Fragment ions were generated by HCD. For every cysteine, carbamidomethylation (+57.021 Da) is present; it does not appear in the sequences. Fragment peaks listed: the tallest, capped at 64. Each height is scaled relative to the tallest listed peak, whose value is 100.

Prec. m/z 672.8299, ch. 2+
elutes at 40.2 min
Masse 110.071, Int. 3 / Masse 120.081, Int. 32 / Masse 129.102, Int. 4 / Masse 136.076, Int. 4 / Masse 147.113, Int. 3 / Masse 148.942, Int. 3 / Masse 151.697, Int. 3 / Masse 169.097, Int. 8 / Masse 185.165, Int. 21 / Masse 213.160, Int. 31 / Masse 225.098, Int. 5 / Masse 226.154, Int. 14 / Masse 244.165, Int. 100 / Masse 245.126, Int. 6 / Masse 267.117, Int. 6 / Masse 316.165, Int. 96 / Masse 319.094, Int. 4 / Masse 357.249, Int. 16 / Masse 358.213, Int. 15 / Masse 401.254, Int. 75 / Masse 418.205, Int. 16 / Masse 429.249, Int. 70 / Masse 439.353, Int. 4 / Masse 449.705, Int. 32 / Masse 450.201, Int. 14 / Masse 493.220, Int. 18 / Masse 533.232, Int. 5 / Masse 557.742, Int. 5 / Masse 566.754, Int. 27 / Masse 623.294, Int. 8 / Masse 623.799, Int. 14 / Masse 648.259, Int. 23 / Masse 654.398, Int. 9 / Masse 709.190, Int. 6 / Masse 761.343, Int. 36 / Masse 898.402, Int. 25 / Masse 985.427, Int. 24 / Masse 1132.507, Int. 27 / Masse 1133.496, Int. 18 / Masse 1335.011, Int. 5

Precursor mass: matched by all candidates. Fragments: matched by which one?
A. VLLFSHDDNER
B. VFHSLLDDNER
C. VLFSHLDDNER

VLFSHLDDNER, candidate C.

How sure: 0.99
Marked peaks: 429.249 b4-H2O, 761.343 y6, 120.081 imm(F), 449.705 y7++, 213.160 b2, 1132.507 y9, 566.754 y9++, 898.402 y7, 985.427 y8, 648.259 y5, 185.165 a2, 493.220 y8++, 418.205 y3, 623.294 y10++, 225.098 internal-SH, 533.232 y4, 110.071 imm(H)